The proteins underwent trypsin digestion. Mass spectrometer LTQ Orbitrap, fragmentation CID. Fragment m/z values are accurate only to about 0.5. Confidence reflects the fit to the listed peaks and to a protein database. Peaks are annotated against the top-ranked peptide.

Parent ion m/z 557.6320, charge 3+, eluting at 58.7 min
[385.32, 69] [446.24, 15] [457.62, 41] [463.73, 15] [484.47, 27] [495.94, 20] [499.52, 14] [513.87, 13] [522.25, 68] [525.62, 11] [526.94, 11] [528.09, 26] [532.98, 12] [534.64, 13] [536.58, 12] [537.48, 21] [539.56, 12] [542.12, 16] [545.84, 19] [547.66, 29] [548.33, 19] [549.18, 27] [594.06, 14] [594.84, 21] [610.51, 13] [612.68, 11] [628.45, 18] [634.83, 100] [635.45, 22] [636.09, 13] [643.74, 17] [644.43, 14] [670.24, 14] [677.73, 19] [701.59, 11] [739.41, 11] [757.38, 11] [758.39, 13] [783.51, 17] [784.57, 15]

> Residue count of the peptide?
Length: 15 residues.

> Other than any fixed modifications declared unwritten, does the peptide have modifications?
No, none.

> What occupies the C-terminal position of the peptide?
Arginine, i.e. R.

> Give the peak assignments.
385.32 is y3; 484.47 is y4; 628.45 is y6; 757.38 is y7; 594.06 is y11^2; 670.24 is b6; 783.51 is b7; 457.62 is b8^2; 522.25 is b9^2; 634.83 is b12-18^2

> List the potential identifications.
HLFSGQLMEGSVPIR (secure)

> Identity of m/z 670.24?
m/z: 670.24 | Ion: b6 | Description: the first 6 residues (HLFSGQ), charge 1+

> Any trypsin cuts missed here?
Zero.